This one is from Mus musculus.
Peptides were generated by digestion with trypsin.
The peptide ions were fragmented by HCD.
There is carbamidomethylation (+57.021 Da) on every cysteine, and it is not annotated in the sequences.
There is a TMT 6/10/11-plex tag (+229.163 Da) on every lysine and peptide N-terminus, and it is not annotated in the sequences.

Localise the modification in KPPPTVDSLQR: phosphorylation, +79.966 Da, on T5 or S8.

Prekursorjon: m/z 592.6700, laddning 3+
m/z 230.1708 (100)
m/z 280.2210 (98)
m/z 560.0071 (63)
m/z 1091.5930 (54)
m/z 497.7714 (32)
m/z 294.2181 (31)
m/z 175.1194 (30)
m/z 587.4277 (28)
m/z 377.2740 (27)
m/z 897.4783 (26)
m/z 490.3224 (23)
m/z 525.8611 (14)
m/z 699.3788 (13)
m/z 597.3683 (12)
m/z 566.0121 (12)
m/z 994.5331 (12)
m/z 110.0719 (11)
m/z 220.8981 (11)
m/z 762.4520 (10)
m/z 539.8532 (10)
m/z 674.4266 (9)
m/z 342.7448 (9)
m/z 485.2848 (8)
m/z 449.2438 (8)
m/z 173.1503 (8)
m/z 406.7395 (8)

So it is S8: KPPPTVDS[Phospho]LQR. It is S8, and not T5, that fits b5++ at 490.3224, b6++ at 539.8532 and b7++ at 597.3683.

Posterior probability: 0.99
Peak labels: 175.12 is y1; 587.43 is b1; 294.22 is b1++; 342.74 is b2++; 490.32 is b5++; 539.85 is b6++; 597.37 is b7++; 485.28 is y4-H3PO4; 699.38 is y6-H3PO4; 897.48 is y8-H3PO4; 449.24 is y8-H3PO4++; 994.53 is y9-H3PO4; 497.77 is y9-H3PO4++; 1091.59 is y10-H3PO4; 560.01 is prec-H3PO4+++; 230.17 is cleaved tag